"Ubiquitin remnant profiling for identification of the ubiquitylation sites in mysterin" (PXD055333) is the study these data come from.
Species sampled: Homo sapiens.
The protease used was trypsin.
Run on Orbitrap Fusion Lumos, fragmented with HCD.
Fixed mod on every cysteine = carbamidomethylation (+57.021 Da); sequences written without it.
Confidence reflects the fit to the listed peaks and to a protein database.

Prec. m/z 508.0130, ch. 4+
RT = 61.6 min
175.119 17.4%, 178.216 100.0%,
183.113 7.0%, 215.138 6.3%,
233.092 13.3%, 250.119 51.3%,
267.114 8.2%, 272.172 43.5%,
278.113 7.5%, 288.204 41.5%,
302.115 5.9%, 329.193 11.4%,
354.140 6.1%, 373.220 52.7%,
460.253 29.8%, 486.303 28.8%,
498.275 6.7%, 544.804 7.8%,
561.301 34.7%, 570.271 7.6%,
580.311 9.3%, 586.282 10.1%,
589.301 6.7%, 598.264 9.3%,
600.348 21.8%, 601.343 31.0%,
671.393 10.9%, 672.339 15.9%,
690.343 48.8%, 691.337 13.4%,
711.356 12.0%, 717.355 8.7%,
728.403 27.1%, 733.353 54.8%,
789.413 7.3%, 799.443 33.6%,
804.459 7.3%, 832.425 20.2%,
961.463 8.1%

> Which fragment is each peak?
y1 = 175.119, a2 = 250.119, y2 = 272.172, b2 = 278.113, internal SEH = 354.140, y3 = 373.220, y4 = 486.303, y5 = 600.348, y6 = 671.393, y7 = 728.403, y8 = 799.443

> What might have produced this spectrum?
NYMSEHLLK[+114.0429]AGANITPR
Match confidence: 99%